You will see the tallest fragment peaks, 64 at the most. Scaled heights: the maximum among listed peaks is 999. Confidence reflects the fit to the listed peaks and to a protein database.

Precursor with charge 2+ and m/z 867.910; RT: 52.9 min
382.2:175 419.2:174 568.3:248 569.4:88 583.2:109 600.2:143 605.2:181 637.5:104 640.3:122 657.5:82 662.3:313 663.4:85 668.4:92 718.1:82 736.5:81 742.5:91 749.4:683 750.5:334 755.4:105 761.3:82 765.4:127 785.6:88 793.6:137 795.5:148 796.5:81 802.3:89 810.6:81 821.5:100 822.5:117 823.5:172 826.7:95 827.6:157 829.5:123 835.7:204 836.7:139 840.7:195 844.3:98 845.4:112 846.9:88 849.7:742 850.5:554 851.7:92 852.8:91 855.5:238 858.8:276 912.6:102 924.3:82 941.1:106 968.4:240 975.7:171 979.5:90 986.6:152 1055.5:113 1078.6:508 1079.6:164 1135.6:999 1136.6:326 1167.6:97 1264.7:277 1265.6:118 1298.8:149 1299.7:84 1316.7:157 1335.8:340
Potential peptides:
  EGNVAEGPGENIFM[+15.9949]VR, probability 99%
Cleavages seen: 7 of 15 | Protein: Branched-chain-amino-acid aminotransferase (ilvE, A0A6C0URC7) | Location: 190-205 | Taxon: Haloferax volcanii | Precursor neutral mass: 1733.805 Da
Assignments: 568.3 is y4 | 795.5 is y6 | 1078.6 is y9 | 1135.6 is y10 | 1264.7 is y11 | 1335.8 is y12 | 668.4 is y12++ | 718.1 is y13++ | 600.2 is b6 | 657.5 is b7 | 1167.6 is b12 | 382.2 is b4-H2O | 640.3 is b7-NH3 | 569.4 is y4 13C | 796.5 is y6 13C | 1079.6 is y9 13C | 1136.6 is y10 13C | 1265.6 is y11 13C

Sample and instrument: Species of origin: Haloferax volcanii. Sample details: strain: H66; genotype: wild type; material: cells; extract: cytosolic fraction; medium: Hv-Ca medium with uracil; time: exponential phase (OD650 0.6-0.74). Digested with trypsin. The peptide ions were fragmented by CID; the mass spectrometer was LTQ Orbitrap Velos. Fragment m/z values are accurate only to about 0.5.